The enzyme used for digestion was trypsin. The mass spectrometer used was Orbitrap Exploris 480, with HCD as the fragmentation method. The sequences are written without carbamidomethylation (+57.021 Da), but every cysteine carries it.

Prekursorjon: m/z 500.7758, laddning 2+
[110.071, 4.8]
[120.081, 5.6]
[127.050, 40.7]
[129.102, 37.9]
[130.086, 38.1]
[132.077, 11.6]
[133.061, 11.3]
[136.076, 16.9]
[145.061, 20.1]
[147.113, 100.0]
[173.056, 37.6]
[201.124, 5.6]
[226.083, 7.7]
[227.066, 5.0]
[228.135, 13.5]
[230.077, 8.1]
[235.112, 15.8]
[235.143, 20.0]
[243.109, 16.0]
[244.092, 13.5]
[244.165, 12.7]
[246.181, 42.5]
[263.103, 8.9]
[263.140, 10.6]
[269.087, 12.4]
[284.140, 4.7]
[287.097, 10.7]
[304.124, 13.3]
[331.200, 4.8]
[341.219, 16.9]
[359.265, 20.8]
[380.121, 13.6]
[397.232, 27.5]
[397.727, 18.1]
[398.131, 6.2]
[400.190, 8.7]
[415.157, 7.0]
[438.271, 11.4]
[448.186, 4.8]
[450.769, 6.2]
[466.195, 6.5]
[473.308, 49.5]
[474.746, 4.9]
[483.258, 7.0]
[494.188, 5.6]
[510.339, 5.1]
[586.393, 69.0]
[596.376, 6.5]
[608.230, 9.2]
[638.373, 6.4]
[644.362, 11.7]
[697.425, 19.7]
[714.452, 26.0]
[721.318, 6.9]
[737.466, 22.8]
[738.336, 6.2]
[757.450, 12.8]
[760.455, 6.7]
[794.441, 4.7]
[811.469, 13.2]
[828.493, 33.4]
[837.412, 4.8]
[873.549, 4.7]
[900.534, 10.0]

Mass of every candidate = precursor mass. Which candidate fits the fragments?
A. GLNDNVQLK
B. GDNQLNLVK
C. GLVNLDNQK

Option B. Matched b and y fragment ions: 3 for A, 10 for B and 1 for C.

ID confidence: secure, 99%
Fragment assignments: y1 at 147.113; y2 at 246.181; y3 at 359.265; y4 at 473.308; y5 at 586.393; y6 at 714.452; y7 at 828.493; b2 at 173.056; b3 at 287.097; b4 at 415.157; y1-H2O at 129.102; y1-NH3 at 130.086; y6-NH3 at 697.425; y7-NH3 at 811.469; b3-H2O at 269.087; b4-NH3 at 398.131; b7-NH3 at 738.336; b8-NH3 at 837.412; a2 at 145.061; internal LN at 228.135; internal DN at 230.077; internal NQ at 243.109; internal LNL at 341.219